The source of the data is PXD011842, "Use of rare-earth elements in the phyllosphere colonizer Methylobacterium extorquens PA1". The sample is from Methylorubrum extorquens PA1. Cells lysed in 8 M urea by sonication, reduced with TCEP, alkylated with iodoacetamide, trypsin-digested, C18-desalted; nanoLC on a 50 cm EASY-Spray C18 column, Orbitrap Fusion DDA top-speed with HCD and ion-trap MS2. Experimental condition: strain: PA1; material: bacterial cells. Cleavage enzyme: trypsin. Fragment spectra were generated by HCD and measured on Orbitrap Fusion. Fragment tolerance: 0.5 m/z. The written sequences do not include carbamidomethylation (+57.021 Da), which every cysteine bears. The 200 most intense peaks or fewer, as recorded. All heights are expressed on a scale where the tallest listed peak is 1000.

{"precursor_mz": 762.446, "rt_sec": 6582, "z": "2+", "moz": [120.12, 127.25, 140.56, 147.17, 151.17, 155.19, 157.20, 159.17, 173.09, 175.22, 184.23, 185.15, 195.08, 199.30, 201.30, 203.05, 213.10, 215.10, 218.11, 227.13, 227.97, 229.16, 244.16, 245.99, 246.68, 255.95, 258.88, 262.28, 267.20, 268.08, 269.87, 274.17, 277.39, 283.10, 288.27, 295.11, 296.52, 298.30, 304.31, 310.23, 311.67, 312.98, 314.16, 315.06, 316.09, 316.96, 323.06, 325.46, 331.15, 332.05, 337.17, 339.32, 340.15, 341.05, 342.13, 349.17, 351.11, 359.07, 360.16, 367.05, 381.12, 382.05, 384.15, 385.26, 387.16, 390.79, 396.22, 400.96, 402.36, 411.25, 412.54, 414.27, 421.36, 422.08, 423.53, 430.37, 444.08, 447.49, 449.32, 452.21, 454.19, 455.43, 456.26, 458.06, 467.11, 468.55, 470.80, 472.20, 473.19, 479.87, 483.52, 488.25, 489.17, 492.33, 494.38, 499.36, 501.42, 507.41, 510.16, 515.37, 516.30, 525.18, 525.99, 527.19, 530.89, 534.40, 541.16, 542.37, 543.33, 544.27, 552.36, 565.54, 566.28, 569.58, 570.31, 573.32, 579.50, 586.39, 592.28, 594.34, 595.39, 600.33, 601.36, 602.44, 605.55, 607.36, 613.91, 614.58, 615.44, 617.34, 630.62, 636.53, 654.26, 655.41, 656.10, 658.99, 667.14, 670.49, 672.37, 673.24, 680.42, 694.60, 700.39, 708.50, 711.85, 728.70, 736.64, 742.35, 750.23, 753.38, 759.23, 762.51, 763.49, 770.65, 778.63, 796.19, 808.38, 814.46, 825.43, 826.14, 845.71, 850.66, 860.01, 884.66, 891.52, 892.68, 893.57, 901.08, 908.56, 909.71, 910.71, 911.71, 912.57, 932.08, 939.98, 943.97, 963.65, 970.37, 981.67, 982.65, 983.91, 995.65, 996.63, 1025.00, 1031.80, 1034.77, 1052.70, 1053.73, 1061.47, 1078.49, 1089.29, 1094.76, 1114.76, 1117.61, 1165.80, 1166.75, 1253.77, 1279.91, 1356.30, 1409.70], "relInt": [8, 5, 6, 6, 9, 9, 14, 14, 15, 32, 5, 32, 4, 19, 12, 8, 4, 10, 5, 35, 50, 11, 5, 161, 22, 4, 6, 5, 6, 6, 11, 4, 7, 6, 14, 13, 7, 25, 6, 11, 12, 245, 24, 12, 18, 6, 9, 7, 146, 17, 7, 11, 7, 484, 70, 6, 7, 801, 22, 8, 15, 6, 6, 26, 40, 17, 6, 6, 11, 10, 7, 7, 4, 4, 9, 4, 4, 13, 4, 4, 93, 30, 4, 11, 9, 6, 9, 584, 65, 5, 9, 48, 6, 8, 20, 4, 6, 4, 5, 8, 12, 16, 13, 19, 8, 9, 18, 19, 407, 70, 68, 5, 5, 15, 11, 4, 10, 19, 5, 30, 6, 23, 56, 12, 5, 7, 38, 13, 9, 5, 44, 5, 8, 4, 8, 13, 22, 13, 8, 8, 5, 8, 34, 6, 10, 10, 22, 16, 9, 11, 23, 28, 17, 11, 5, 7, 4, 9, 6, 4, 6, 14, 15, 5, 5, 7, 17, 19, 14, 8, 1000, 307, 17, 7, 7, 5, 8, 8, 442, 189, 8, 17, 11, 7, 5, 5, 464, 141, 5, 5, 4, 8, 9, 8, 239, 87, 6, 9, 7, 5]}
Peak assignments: 910.71 y8, 359.07 b3 or y3, 472.20 b4, 341.05 b3-18 or y3-18, 1052.70 y10, 981.67 y9, 543.33 b5, 911.71 y8 13C, 1165.80 y11, 982.65 y9 13C, 245.99 b2, 331.15 a3, 1053.73 y10 13C, 454.19 b4-18, 1166.75 y11 13C, 544.27 b5 13C, 473.19 b4 13C, 601.36 y5, 227.97 b2-18, 488.25 y4, 700.39 y6, 175.22 y1, 602.44 y5 13C, 489.17 y4 13C
First choice: (carb)-DSILAAPLVIEIAR
Confidence in the match: medium, 65%
Alternative assignments: n/a
Neutral mass: 1522.877 Da